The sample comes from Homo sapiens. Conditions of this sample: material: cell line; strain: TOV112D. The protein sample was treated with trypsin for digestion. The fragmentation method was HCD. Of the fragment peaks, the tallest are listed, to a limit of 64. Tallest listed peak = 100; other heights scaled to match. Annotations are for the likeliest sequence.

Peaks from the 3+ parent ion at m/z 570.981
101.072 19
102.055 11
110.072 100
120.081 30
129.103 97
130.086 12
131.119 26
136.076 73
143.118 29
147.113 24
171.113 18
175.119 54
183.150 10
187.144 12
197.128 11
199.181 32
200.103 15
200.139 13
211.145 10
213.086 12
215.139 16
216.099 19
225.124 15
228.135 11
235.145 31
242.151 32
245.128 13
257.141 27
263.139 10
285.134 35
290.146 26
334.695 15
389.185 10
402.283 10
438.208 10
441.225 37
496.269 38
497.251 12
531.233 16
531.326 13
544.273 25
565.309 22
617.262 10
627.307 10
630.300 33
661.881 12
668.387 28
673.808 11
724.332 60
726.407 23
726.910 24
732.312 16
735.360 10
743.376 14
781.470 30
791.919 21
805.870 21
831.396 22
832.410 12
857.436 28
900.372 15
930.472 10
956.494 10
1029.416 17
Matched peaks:
mz,ion
175.12,y1
402.28,y3
531.33,y4
668.39,y5
334.70,y5^2
781.47,y6
661.88,y12^2
726.41,y13^2
791.92,y14^2
389.19,b3
831.40,b8
930.47,b9
565.31,parent-17^3
102.06,imm(E)
110.07,imm(H)
726.91,y13^2 iso1
Hits:
1. KMEGVTNAVLHEVKR (99%)
Elemental formula: C73H127N23O22S
Theoretical neutral mass: 1709.9247 Da
Explained intensity: 27%
Backbone bonds with an ion: 9 of 14
Source protein: Alpha-ketoglutarate-dependent dioxygenase FTO (FTO, Q9C0B1)
Order not fixed by the main ion series: G4-A8, V13-K14